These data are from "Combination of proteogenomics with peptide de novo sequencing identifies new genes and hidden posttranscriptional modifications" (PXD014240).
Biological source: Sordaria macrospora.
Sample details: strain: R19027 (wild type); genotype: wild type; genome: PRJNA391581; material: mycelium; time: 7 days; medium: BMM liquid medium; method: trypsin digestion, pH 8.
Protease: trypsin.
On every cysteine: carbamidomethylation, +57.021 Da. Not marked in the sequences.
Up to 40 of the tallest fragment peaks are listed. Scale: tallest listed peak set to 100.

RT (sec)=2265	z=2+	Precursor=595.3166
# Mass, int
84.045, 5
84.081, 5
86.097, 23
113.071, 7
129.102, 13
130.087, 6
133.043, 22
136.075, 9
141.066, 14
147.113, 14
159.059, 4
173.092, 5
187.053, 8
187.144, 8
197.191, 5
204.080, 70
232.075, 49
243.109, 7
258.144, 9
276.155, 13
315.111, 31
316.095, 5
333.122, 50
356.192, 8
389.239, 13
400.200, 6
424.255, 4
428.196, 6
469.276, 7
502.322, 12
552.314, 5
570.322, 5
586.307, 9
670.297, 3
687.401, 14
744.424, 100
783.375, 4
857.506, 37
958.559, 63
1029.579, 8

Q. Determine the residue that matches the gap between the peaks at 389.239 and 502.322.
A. The gap equals 113.083 and corresponds to leucine or isoleucine (L/I), which has a residue mass of 113.084.

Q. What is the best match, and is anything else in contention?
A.
* CATLGGQLLEK (0.99)

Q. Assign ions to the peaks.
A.
| m/z | ion |
|---|---|
| 147.113 | y1 |
| 276.155 | y2 |
| 389.239 | y3 |
| 502.322 | y4 |
| 687.401 | y6 |
| 744.424 | y7 |
| 857.506 | y8 |
| 958.559 | y9 |
| 232.075 | b2 |
| 333.122 | b3 |
| 129.102 | y1-H2O |
| 130.087 | y1-NH3 |
| 258.144 | y2-H2O |
| 315.111 | b3-H2O |
| 428.196 | b4-H2O |
| 670.297 | b7-H2O |
| 783.375 | b8-H2O |
| 133.043 | a1 |
| 204.080 | a2 |
| 586.307 | prec-H2O²⁺ |
| 173.092 | int(AT) |
| 243.109 | int(GGQ) |
| 356.192 | int(LGGQ) |
| 84.045 | imm(E-H2O) |
| 84.081 | imm(K-NH3) |
| 86.097 | imm(L/I) |

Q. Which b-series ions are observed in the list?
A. b2 and b3.

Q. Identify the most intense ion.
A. m/z 744.424 is due to y7, that is, the last 7 residues (GGQLLEK), charge 1+.

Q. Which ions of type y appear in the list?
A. y1, y2, y3, y4, y6, y7, y8 and y9.

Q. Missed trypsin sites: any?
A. None were missed.